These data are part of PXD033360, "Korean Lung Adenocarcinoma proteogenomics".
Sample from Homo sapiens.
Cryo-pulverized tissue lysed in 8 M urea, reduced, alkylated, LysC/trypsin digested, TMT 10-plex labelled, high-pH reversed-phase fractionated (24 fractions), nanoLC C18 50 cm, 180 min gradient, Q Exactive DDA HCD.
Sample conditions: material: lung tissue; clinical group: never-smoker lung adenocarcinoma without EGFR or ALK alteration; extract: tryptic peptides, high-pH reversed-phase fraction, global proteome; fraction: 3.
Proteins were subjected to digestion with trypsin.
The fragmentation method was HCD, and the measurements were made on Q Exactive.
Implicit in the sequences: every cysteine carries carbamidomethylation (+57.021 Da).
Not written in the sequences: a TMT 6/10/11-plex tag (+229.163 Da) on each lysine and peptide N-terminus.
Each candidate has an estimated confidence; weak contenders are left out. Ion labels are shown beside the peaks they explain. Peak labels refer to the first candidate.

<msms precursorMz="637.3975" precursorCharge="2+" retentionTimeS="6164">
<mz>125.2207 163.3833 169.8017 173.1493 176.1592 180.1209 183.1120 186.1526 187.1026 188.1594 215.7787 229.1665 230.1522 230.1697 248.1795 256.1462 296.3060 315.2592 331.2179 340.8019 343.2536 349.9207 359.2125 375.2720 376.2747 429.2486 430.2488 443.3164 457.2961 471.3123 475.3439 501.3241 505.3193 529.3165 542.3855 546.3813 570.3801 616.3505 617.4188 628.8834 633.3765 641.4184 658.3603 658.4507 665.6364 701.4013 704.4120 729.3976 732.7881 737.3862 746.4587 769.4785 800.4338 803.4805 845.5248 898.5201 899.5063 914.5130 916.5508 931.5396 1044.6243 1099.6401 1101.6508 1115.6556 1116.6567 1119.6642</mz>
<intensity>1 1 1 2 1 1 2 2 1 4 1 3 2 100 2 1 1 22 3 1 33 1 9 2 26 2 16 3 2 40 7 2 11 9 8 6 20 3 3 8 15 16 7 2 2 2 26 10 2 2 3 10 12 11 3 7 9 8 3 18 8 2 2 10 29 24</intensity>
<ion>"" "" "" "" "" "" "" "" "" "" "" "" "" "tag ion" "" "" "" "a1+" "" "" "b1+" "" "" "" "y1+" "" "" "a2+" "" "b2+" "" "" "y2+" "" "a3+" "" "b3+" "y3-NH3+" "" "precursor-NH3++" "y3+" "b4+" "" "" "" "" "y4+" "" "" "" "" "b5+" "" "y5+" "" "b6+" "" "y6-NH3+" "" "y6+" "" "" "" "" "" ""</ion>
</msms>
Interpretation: IQVAQEK
Reliability: 0.99
Chemical formula: C51[13C]8H102N12[15N]2O16; Theoretical neutral mass: 1272.7807 Da; Precursor mass error: -0.2 ppm; Bonds covered: 6 of 6; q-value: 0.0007
Likely interfering peptide: EAVEAAVK [z=2] - b2+ 430.2488, y2+ 475.3439, b3+ 529.3165, y3+ 546.3813, y4+ 617.4188, b4+ 658.3603, b5+ 729.3976, y5+ 746.4587, b6+ 800.4338, y6+ 845.5248, b7+ 899.5063